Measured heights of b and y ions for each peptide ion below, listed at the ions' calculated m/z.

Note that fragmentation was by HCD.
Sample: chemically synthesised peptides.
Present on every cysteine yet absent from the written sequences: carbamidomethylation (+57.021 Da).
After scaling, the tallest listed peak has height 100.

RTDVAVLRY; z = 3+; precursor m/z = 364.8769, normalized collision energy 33
(182.081, 6) (y1)
(258.156, 4) (b2)
(338.182, 12) (y2)
(373.183, 100) (b3)
(451.266, 47) (y3)
(472.251, 45) (b4)
(543.289, 24) (b5)
(550.335, 40) (y4)
(621.372, 13) (y5)

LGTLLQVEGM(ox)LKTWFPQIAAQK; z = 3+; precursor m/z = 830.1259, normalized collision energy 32
(147.113, 26) (y1)
(171.113, 27) (b2)
(272.160, 100) (b3)
(275.171, 21) (y2)
(346.208, 33) (y3)
(378.224, 11) (y7++)
(385.245, 48) (b4)
(417.246, 37) (y4)
(530.330, 19) (y5)
(755.441, 97) (y7)
(817.940, 21) (y14++)
(882.461, 23) (y15++)
(902.509, 36) (y8)
(931.995, 33) (y16++)
(996.025, 29) (y17++)
(1052.567, 42) (y18++)
(1088.589, 18) (y9)
(1189.636, 30) (y10)

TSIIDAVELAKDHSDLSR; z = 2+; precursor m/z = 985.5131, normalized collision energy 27
(175.119, 25) (y1)
(302.171, 41) (b3)
(375.235, 59) (y3)
(415.255, 13) (b4)
(490.262, 15) (y4)
(530.282, 13) (b5)
(577.294, 19) (y5)
(601.319, 20) (b6)
(635.823, 16) (y11++)
(685.357, 19) (y12++)
(700.388, 17) (b7)
(714.353, 100) (y6)
(720.876, 80) (y13++)
(778.389, 27) (y14++)
(829.380, 64) (y7)
(834.931, 42) (y15++)
(891.473, 18) (y16++)
(942.514, 10) (b9)
(957.475, 82) (y8)
(1028.512, 86) (y9)
(1141.596, 65) (y10)
(1256.673, 42) (b12)
(1270.639, 95) (y11)
(1369.707, 48) (y12)
(1440.744, 24) (y13)
(1555.771, 40) (y14)
(1595.791, 25) (b15)
(1668.855, 12) (y15)